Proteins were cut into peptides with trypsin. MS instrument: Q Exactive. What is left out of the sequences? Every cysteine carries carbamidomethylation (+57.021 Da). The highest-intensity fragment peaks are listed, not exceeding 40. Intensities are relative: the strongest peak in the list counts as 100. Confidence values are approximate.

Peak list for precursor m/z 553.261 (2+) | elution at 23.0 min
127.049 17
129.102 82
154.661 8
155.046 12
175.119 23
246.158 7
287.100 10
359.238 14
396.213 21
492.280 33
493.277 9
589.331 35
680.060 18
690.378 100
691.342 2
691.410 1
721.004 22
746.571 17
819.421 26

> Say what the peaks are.
155.05  b2-NH3
175.12  y1
246.16  y2
287.10  b3
359.24  y3
589.33  y5
690.38  y6
819.42  y7

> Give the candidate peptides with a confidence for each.
GNDETTEIAR 99%

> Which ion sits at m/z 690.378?
You are looking at y6 at m/z 690.378, which corresponds to the last 6 residues (TTEIAR), charge 1+.

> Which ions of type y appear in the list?
y1, y2, y3, y5, y6 and y7.

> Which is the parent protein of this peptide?
HAMP domain protein (FUT82_14130, A0A0B7GU61, Treponema phagedenis), residues 327 to 336.